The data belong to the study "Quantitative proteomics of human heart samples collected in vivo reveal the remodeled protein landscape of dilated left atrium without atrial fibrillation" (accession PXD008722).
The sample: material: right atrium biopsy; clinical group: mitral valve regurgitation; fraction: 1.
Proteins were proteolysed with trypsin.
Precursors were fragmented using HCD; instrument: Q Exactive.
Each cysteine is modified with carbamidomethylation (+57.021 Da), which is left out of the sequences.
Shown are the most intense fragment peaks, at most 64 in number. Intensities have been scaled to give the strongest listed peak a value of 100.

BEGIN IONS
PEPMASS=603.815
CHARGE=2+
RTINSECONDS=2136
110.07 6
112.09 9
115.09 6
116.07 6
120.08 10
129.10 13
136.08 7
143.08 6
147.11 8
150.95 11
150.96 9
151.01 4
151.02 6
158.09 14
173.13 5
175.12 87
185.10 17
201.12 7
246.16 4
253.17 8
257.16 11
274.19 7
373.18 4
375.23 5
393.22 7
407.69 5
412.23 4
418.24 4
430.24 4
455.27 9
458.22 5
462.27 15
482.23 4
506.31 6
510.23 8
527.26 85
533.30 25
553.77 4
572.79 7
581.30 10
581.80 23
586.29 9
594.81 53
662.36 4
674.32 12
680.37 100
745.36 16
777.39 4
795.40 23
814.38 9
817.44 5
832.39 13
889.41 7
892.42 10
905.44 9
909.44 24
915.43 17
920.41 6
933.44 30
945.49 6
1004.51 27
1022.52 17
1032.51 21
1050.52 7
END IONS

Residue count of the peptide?
Its length is 10 residues.

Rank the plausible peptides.
(+27.99)-RLNDFASTVR
Probability correct: 0.90

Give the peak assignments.
175.12  y1
274.19  y2
375.23  y3
462.27  y4
533.30  y5
680.37  y6
795.40  y7
909.44  y8
1022.52  y9
185.10  b1
412.23  b3
527.26  b4
674.32  b5
745.36  b6
373.18  b6²⁺
832.39  b7
933.44  b8
1032.51  b9
158.09  y1-NH3
257.16  y2-NH3
662.36  y6-H2O
777.39  y7-H2O
892.42  y8-NH3
1004.51  y9-H2O
510.23  b4-NH3
814.38  b7-H2O
407.69  b7-H2O²⁺
915.43  b8-H2O
458.22  b8-H2O²⁺
905.44  a8
594.81  precursor-H2O²⁺
173.13  int TV-CO
201.12  int TV
112.09  imm. R-NH3
120.08  imm. F

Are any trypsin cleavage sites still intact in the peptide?
1 missed: after R1.

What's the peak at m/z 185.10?
m/z 185.10, ion b1, the first residue (R), charge 1+.